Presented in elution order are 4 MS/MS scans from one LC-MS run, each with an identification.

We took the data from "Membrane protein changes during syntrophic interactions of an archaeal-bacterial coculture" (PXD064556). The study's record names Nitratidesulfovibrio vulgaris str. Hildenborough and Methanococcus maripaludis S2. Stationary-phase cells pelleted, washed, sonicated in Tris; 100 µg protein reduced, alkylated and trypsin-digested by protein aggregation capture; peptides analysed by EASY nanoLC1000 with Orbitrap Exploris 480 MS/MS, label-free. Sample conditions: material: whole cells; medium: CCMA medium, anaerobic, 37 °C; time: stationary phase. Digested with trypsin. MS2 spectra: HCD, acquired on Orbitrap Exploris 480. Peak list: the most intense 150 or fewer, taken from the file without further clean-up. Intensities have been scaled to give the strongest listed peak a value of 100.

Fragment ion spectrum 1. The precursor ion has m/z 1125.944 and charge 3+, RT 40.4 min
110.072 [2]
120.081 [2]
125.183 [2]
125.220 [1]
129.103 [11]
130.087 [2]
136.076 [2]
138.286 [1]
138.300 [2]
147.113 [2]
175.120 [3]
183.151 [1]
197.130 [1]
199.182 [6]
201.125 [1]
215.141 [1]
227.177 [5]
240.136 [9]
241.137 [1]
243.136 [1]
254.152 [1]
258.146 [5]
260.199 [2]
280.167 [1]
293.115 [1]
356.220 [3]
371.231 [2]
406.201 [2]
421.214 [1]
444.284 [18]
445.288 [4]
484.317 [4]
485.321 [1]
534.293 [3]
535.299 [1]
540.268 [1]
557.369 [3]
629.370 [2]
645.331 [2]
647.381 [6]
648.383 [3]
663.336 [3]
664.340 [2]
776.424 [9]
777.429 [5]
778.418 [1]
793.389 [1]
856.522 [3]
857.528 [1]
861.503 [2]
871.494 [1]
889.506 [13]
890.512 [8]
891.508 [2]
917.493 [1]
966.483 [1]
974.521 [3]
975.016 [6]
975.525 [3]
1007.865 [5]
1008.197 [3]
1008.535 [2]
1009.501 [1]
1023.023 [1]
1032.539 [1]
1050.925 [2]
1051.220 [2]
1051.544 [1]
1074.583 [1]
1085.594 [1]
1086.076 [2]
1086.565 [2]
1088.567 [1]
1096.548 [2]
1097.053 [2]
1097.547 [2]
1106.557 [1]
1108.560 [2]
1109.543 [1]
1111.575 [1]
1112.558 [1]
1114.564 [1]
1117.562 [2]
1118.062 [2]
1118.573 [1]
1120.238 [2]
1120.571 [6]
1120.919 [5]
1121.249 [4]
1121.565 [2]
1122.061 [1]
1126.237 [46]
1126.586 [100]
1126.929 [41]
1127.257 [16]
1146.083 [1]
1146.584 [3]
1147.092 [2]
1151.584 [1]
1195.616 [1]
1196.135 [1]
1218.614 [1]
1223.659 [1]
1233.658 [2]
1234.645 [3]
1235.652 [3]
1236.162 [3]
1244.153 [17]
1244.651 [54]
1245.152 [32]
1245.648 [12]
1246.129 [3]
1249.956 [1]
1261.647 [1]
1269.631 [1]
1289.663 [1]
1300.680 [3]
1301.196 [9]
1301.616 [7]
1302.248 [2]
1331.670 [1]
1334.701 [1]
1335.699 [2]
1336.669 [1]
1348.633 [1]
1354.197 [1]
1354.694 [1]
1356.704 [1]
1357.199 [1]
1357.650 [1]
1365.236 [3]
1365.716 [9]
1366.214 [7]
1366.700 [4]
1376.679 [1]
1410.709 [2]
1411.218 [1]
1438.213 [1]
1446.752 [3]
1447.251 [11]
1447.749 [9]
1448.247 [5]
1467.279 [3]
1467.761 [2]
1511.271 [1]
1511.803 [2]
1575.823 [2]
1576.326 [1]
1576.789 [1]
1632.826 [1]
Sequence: IIEKYEIPVVEDNPYGELRFDGEILPSLK (90%)
Modified residues: none | Chemical formula: C156H243N35O48 | Theoretical neutral mass: 3374.7650 Da | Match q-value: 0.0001 | Neutral mass: 3374.810 Da
Assigned peaks:
| m/z | ion |
|---|---|
| 444.284 | y4 |
| 1244.153 | y22++ |
| 889.506 | b7 |
| 129.103 | y1-H2O |
| 776.424 | b6 |
| 890.512 | b7 13C |
| 975.016 | y17++ 13C |
| 199.182 | a2 |
| 647.381 | b5 |
| 777.429 | b6 13C |
| 227.177 | b2 |
| 445.288 | y4 13C |
| 484.317 | b4 |
| 534.293 | internal-IEKY |
| 974.521 | y17++ |
| 356.220 | b3 |
| 1235.652 | y22-NH3++ |
| 1365.236 | y24++ |
| 975.525 | y17++ 13C2 |
| 1146.584 | y20++ 13C |
| 856.522 | y8 |
| 1300.680 | y23++ |
| 557.369 | y5 |
| 648.383 | b5 13C |
| 1446.752 | y25++ |
| 1236.162 | y22-NH3++ 13C |
| 136.076 | Y immonium |
| 147.113 | y1 |
| 1097.547 | y19++ 13C2 |
| 371.231 | internal-IEK |
| 1147.092 | y20++ 13C2 |
| 629.370 | b5-H2O |
| 1097.053 | y19++ 13C |
| 120.081 | F immonium |
| 260.199 | y2 |
| 1096.548 | y19++ |
| 406.201 | internal-YEI |
| 891.508 | b7 13C2 |
| 130.087 | y1-NH3 |
| 1356.704 | y24-NH3++ |
| 1146.083 | y20++ |
| 917.493 | y16++ |
| 540.268 | internal-PVVED |
| 421.214 | internal-EKY |
| 535.299 | internal-IEKY 13C |
| 857.528 | y8 13C |
| 1357.199 | y24-NH3++ 13C |
| 1438.213 | y25-NH3++ |
| 871.494 | b7-H2O |
| 485.321 | b4 13C |
| 1195.616 | y21++ |
| 1023.023 | y18-H2O++ |

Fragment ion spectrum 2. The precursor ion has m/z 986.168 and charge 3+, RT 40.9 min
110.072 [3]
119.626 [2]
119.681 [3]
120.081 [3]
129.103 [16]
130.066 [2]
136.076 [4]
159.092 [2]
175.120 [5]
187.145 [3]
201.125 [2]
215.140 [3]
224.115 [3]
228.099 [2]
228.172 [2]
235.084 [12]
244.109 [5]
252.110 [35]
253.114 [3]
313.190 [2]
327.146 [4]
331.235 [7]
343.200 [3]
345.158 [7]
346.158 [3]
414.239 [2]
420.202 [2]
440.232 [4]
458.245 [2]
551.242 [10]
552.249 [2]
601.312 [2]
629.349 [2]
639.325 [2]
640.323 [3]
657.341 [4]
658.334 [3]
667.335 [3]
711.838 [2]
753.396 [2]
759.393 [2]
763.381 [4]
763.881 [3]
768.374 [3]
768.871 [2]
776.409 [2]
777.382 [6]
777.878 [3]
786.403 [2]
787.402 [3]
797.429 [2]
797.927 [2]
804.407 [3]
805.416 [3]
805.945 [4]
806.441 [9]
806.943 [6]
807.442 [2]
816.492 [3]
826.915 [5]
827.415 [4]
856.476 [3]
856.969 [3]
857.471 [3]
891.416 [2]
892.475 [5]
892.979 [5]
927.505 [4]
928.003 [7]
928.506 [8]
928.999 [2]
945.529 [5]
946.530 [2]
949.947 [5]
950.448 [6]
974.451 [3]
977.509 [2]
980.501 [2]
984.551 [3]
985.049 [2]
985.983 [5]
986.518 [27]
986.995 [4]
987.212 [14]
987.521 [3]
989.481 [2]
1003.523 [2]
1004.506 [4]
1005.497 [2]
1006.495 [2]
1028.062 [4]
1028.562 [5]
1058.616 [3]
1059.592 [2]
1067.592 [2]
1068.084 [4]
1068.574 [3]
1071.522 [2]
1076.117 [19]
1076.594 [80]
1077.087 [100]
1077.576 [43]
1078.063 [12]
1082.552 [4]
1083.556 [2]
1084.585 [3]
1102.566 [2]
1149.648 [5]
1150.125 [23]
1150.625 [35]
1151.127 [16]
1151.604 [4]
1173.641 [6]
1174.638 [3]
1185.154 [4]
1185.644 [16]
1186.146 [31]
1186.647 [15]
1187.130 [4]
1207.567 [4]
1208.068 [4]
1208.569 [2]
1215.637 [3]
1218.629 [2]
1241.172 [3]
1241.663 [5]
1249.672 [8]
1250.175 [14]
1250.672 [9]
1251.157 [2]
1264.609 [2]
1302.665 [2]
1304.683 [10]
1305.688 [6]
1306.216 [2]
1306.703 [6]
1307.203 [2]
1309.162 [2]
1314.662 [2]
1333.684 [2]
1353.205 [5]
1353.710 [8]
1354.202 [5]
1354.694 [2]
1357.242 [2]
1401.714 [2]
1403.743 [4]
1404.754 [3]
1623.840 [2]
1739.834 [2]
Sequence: NHPAMPKDITIDGYVMDIETGDLVKIA (99%)
Modified residues: none | Chemical formula: C130H210N32O42S2 | Theoretical neutral mass: 2955.4722 Da | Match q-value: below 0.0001 | Neutral mass: 2955.482 Da
Assigned peaks:
| m/z | ion |
|---|---|
| 252.110 | b2 |
| 235.084 | b2-NH3 |
| 1304.683 | y12 |
| 551.242 | b5 |
| 1353.710 | y25++ 13C |
| 331.235 | y3 |
| 1173.641 | y11 |
| 1305.688 | y12 13C |
| 777.382 | b14++ |
| 950.448 | b17++ 13C |
| 945.529 | y9 |
| 1354.202 | y25++ 13C2 |
| 1353.205 | y25++ |
| 949.947 | b17++ |
| 826.915 | b15++ |
| 1004.506 | b9 |
| 1403.743 | y13 |
| 1207.567 | b22++ |
| 1082.552 | y20-NH3++ |
| 136.076 | Y immonium |
| 1208.068 | b22++ 13C |
| 827.415 | b15++ 13C |
| 777.878 | b14++ 13C |
| 224.115 | a2 |
| 1058.616 | y10 |
| 253.114 | b2 13C |
| 816.492 | y8 |
| 1174.638 | y11 13C |
| 658.334 | b12-H2O++ |
| 768.374 | b14-H2O++ |
| 110.072 | H immonium |
| 667.335 | b12++ |
| 1404.754 | y13 13C |
| 552.249 | b5 13C |
| 420.202 | b4 |
| 1006.495 | b18++ |
| 1208.569 | b22++ 13C2 |
| 768.871 | b14-H2O++ 13C |
| 891.416 | b8 |
| 1354.694 | y25++ 13C3 |
| 601.312 | b11-NH3++ |
| 946.530 | y9 13C |
| 1623.840 | y15 |
| 1218.629 | b11 |
| 980.501 | prec-NH3+++ |
Likely also present: GWTLQAFPSLAATPPEVIYNRPQLER, 3+, precursor 985.53. Ions: y1 175.120, b2 244.109, b3 345.158, b4 458.245, b6 657.341, b7 804.407

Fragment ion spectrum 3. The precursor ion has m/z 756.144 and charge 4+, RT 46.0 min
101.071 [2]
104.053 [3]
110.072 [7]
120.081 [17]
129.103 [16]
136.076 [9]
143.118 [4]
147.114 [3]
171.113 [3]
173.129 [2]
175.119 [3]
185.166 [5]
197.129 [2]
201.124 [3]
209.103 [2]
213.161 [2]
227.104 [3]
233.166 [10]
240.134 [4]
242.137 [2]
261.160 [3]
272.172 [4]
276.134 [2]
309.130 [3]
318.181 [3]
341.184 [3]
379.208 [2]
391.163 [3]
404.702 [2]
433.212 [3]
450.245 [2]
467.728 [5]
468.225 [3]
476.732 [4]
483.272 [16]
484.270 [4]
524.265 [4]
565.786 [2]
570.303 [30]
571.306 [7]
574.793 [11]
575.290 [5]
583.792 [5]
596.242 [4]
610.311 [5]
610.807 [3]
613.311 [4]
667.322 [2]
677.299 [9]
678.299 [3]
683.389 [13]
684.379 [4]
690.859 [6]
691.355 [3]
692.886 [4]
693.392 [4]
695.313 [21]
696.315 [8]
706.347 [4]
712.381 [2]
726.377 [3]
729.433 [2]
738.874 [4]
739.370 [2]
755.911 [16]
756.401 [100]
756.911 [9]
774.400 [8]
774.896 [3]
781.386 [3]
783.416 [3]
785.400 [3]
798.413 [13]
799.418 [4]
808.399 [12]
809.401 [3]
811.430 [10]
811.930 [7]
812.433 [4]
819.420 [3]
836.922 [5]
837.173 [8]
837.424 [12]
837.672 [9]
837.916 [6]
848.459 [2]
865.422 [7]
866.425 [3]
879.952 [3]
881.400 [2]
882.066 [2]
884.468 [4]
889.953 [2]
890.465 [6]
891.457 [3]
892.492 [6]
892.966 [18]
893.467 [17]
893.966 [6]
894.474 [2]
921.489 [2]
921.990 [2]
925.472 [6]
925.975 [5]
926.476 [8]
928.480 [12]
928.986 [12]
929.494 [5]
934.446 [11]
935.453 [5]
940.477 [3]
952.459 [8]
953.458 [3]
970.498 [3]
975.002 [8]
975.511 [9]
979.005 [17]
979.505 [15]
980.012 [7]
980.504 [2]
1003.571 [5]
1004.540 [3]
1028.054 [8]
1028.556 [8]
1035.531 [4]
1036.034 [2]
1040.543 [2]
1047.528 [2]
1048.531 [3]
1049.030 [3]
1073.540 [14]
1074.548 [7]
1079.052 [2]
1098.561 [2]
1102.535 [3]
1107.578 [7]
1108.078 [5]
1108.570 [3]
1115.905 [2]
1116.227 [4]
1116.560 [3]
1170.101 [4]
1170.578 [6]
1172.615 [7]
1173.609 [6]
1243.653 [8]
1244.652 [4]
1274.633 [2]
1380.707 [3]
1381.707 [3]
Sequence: NGHADTVIGSLTAYGIAHAVFQDISPNPR (99%)
Modified residues: none | Chemical formula: C133H205N39O42 | Theoretical neutral mass: 3020.5104 Da | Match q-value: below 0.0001 | Neutral mass: 3020.547 Da
Assigned peaks:
| m/z | ion |
|---|---|
| 570.303 | y5 |
| 695.313 | b7 |
| 892.966 | y16++ |
| 120.081 | F immonium |
| 979.005 | y18++ |
| 893.467 | y16++ 13C |
| 483.272 | y4 |
| 979.505 | y18++ 13C |
| 1073.540 | y9 |
| 798.413 | y7 |
| 683.389 | y6 |
| 928.986 | y17++ 13C |
| 837.424 | a9 |
| 928.480 | y17++ |
| 808.399 | b8 |
| 574.793 | b12-H2O++ |
| 934.446 | b10-H2O |
| 811.430 | y15++ |
| 975.511 | b20++ 13C |
| 136.076 | Y immonium |
| 677.299 | b7-H2O |
| 774.400 | y14-NH3++ |
| 926.476 | y8 |
| 975.002 | b20++ |
| 696.315 | b7 13C |
| 952.459 | b10 |
| 1243.653 | y11 |
| 811.930 | y15++ 13C |
| 1172.615 | y10 |
| 980.012 | y18++ 13C2 |
| 1107.578 | y21++ |
| 1074.548 | y9 13C |
| 865.422 | b9 |
| 110.072 | H immonium |
| 571.306 | y5 13C |
| 690.859 | y12++ |
| 925.472 | b19++ |
| 893.966 | y16++ 13C2 |
| 1173.609 | y10 13C |
| 610.311 | b13-H2O++ |
| 575.290 | b12-H2O++ 13C |
| 1108.078 | y21++ 13C |
| 467.728 | b10-H2O++ |
| 935.453 | b10-H2O 13C |
| 583.792 | b12++ |
| 929.494 | y17++ 13C2 |
| 925.975 | b19++ 13C |
| 185.166 | internal-VI-CO |
| 1035.531 | y19++ |
| 799.418 | y7 13C |
| 476.732 | b10++ |
| 143.118 | internal-IG-CO |
| 1244.652 | y11 13C |
| 1170.101 | b23++ |
| 272.172 | y2 |
| 812.433 | y15++ 13C2 |
| 613.311 | y11-H2O++ |
| 524.265 | b11-H2O++ |
| 596.242 | b6 |
| 953.458 | b10 13C |
| 1049.030 | b21++ 13C |
| 391.163 | internal-FQD |
| 809.401 | b8 13C |
| 691.355 | y12++ 13C |
| 866.425 | b9 13C |
| 433.212 | b9++ |
| 774.896 | y14-NH3++ 13C |
| 1381.707 | y12 13C |
| 1380.707 | y12 |
| 1048.531 | b21++ |
| 201.124 | internal-TV |
| 468.225 | b10-H2O++ 13C |
| 678.299 | b7-H2O 13C |
| 610.807 | b13-H2O++ 13C |
| 726.377 | y13++ |
| 175.119 | y1 |
| 171.113 | internal-IG |
| 309.130 | b3 |
| 970.498 | y18-NH3++ |
| 318.181 | internal-AVF |
| 781.386 | y7-NH3 |
| 894.474 | y16++ 13C3 |
| 173.129 | internal-TV-CO |
| 209.103 | internal-HA |
| 1079.052 | y20++ |
| 213.161 | internal-VI |
| 667.322 | a7 |
| 379.208 | internal-GIAH |
| 404.702 | b8++ |
| 889.953 | b18++ |
| 1047.528 | b11-H2O |
| 1036.034 | y19++ 13C |
| 101.071 | Q immonium |
| 242.137 | y4++ |
| 1098.561 | y21-H2O++ |
| 276.134 | internal-FQ |

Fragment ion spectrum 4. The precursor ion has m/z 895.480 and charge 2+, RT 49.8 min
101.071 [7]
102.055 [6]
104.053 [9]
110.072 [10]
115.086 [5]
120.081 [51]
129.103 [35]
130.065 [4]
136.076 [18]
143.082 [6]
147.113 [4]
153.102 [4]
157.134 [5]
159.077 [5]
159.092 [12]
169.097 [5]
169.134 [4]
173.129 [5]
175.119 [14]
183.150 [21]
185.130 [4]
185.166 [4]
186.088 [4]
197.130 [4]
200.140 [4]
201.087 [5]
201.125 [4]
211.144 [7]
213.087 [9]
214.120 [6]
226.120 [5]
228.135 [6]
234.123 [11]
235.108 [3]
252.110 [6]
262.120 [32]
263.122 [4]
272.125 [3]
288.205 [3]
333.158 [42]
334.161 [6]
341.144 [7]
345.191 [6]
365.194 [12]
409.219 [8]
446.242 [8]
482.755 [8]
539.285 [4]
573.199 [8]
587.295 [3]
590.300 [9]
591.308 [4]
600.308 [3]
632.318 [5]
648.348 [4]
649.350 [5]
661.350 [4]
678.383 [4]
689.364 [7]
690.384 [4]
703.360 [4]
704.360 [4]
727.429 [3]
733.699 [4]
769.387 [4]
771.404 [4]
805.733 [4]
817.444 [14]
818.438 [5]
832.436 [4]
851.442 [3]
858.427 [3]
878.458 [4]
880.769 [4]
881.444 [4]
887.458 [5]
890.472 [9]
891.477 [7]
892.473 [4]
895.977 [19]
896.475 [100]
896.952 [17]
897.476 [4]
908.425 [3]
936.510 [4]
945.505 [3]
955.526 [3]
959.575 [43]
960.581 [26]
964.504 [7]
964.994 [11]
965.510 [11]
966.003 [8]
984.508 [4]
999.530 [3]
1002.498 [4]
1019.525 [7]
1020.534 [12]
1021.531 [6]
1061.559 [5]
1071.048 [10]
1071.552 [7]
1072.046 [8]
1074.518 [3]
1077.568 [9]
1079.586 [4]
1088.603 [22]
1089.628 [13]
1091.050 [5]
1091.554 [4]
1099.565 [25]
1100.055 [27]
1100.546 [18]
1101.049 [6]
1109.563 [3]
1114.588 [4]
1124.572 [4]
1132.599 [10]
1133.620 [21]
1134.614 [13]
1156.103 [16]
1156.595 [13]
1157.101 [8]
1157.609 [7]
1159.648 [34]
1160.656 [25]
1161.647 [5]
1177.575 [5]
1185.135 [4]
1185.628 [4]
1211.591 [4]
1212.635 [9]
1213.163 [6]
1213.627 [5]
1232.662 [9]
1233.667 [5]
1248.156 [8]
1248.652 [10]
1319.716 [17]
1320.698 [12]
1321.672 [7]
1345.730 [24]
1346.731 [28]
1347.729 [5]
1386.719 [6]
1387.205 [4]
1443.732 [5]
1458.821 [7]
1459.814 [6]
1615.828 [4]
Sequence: EAASLSVIEELTALGMR (90%)
Modified residues: none | Chemical formula: C76H132N20O27S | Theoretical neutral mass: 1788.9292 Da | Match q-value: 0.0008 | Neutral mass: 1788.945 Da
Assigned peaks:
| m/z | ion |
|---|---|
| 175.119 | y1 |
| 1132.599 | y10 |
| 890.472 | y8 |
| 104.053 | M immonium |
| 891.477 | y8 13C |
| 341.144 | b4-H2O |
| 1019.525 | y9 |
| 102.055 | a1 |
| 201.087 | b2 |
| 1114.588 | y10-H2O |
| 1002.498 | y9-NH3 |
| 1615.828 | b16 |
| 1124.572 | b11-H2O |
| 892.473 | y8 13C2 |
| 648.348 | y6 |
| 272.125 | b3 |